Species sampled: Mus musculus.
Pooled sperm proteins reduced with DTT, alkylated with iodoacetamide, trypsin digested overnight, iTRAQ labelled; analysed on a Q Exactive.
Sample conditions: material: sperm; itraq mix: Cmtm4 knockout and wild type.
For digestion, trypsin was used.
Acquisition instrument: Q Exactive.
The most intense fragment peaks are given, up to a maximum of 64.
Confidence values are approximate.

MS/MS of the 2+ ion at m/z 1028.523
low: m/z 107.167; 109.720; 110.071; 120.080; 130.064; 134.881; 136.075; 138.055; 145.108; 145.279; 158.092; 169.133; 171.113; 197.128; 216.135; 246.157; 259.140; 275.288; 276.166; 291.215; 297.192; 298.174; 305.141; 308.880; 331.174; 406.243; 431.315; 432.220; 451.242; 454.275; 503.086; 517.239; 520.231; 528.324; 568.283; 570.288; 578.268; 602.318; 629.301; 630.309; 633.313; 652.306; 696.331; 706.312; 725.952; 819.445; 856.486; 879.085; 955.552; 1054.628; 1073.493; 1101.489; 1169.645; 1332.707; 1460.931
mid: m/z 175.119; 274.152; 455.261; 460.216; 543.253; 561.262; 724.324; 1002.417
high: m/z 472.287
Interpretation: (+144.10)-EGETYYDVVAVVDPVTR
Confidence: very high
Formula: C89[13C]3H142N21[15N]O31
Calculated monoisotopic mass: 2055.0282 Da
Explained intensity: 77%
Bond coverage: 12 of 16
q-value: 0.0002
Species: Mus musculus
Order not fixed by the main ion series: A10-D13, P14-V15
Labelled peaks: y4 at 472.29, b7 at 1002.42, b3 at 460.22, y1 at 175.12, b4-H2O at 543.25, b1 at 274.15, b4 at 561.26, b5 at 724.32, y4-NH3 at 455.26, a5 at 696.33, whole tag at 145.11, a3 at 432.22, y2-NH3 at 259.14, a1 at 246.16, int. PV-CO at 169.13, b8 at 1101.49, int. PV at 197.13, y4-H2O at 454.28, b2 at 331.17, y8 at 856.49, b5-H2O at 706.31, y2 at 276.17, y11 at 1169.65, y9 at 955.55, int. VA at 171.11, a8 at 1073.49, y10 at 1054.63, y5-NH3 at 570.29, imm. Y at 136.08, int. PVT at 298.17, y12 at 1332.71, y1-NH3 at 158.09